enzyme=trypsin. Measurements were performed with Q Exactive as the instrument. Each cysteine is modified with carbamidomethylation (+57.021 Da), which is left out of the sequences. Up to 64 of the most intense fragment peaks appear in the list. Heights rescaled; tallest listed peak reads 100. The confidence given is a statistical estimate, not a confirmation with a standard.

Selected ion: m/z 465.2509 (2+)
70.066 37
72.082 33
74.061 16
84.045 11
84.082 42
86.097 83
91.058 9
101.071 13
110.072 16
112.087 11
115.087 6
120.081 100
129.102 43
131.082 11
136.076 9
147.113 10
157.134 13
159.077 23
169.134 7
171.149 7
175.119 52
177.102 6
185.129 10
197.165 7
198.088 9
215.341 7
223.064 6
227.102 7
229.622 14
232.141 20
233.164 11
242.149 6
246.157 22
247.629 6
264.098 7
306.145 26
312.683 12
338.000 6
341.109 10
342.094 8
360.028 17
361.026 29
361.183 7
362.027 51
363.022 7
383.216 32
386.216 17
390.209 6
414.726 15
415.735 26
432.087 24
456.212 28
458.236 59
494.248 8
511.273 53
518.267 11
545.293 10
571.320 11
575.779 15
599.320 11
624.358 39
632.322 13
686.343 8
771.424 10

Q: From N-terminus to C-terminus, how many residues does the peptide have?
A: The peptide has 8 residues.

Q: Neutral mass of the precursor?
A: Subtract 1.00728 from the m/z and multiply the result by 2: 928.487 Da.

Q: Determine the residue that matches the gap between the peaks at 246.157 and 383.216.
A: Taking the difference yields 137.059, in agreement with histidine (H), residue mass 137.059.

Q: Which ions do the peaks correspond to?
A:
- y1 +R, 175.12
- y2 +A, 246.16
- y3 +H, 383.22
- y4 +Q, 511.27
- y5 +L, 624.36
- y5++, 312.68
- y6 +F, 771.42
- y6++, 386.22
- y7++ +G, 414.73
- b2 +TG, 159.08
- b3 +F, 306.15
- y4-NH3, 494.25
- y4-NH3++, 247.63
- a1, 74.06
- a2, 131.08
- LQ internal, 242.15
- imm. Q-NH3, 84.05
- imm. L/I, 86.10
- imm. Q, 101.07
- imm. H, 110.07
- imm. R-NH3, 112.09
- imm. F, 120.08

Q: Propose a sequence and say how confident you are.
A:
* TGFLQHAR 0.99

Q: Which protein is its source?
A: Uncharacterized protein (FRAAL4957, Q0RFZ1), residues 176 to 183.